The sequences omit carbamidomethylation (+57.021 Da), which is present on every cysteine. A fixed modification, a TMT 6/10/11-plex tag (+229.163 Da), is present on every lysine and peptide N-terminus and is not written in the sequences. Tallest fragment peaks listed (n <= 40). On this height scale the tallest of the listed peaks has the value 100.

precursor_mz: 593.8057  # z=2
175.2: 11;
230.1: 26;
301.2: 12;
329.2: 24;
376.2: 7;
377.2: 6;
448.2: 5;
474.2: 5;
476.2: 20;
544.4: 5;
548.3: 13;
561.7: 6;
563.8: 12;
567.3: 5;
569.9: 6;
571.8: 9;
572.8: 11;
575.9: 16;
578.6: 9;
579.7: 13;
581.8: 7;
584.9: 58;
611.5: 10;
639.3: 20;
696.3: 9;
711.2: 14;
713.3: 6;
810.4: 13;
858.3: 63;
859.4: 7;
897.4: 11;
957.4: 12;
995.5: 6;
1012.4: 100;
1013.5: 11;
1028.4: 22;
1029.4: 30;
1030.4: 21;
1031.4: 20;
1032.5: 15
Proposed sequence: VFYGNSDR
Certainty: 99%
Chemical formula: C50[13C]4H80N13[15N]O16; Monoisotopic mass: 1185.5981 Da; Explained intensity: 60%; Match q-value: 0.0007; Protein match: Retinoschisin (Rs1, Q9Z1L4); Taxon: Mus musculus; Observed mass: 1185.597 Da; Residues the ladder does not order: none
Peak assignments:
175.2: 11 [y1];
230.1: 26 [none];
301.2: 12 [a1];
329.2: 24 [b1];
376.2: 7 [none];
377.2: 6 [none];
448.2: 5 [a2];
474.2: 5 [y4-17];
476.2: 20 [b2];
544.4: 5 [none];
548.3: 13 [y5];
561.7: 6 [none];
563.8: 12 [none];
567.3: 5 [none];
569.9: 6 [none];
571.8: 9 [none];
572.8: 11 [none];
575.9: 16 [none];
578.6: 9 [none];
579.7: 13 [none];
581.8: 7 [none];
584.9: 58 [parent-18^2];
611.5: 10 [none];
639.3: 20 [b3];
696.3: 9 [b4];
711.2: 14 [y6];
713.3: 6 [none];
810.4: 13 [b5];
858.3: 63 [y7];
859.4: 7 [y7+i];
897.4: 11 [b6];
957.4: 12 [none];
995.5: 6 [b7-17];
1012.4: 100 [b7];
1013.5: 11 [b7+i];
1028.4: 22 [none];
1029.4: 30 [none];
1030.4: 21 [none];
1031.4: 20 [none];
1032.5: 15 [none]

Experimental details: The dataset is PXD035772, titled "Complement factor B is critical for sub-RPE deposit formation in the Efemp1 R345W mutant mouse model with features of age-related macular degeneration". The sample analysed here came from Mus musculus. Proteins were digested with trypsin. Mass spectrometer Orbitrap Fusion Lumos, fragmentation CID. Fragment masses are of low resolution, good to about 0.5 m/z.